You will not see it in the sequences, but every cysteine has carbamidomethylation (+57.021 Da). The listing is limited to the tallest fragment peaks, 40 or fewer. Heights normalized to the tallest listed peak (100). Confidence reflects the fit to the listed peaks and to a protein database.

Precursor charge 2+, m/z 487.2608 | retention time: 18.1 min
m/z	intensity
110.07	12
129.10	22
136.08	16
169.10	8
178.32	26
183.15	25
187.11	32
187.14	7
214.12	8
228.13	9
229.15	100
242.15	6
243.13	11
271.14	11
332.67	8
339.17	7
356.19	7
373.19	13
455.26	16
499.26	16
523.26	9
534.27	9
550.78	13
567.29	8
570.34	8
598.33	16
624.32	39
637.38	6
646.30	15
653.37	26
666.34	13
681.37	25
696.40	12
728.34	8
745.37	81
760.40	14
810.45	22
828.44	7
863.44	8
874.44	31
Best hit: VNERVM(ox)PI
Confidence: 0.99
Runners-up: none in contention
Mods: oxidation on M6
Elemental formula: C41H72N12O13S
Calculated monoisotopic mass: 972.5063 Da
Precursor mass error: +0.8 ppm
Matched intensity: 51%
Backbone bonds with an ion: 5 of 7
Measured neutral mass: 972.507 Da
Order not fixed by the main ion series: E3-R4, P7-I8
Annotation: 214.12: b2+; 229.15: y2+; 373.19: b6++; 455.26: precursor-CH4SO++; 499.26: b4+; 570.34: a5+; 598.33: b5+; 681.37: b6-CH4SO+; 696.40: y6-CH4SO+; 728.34: b6-NH3+; 745.37: b6+; 760.40: y6+; 810.45: y7-CH4SO+; 874.44: y7+

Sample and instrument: The sample originates from Homo sapiens. Sample conditions: method: Orbitrap Fusion Lumos, chymotrypsin digest, EThcD. Proteolysis: chymotrypsin. Ions fragmented via HCD.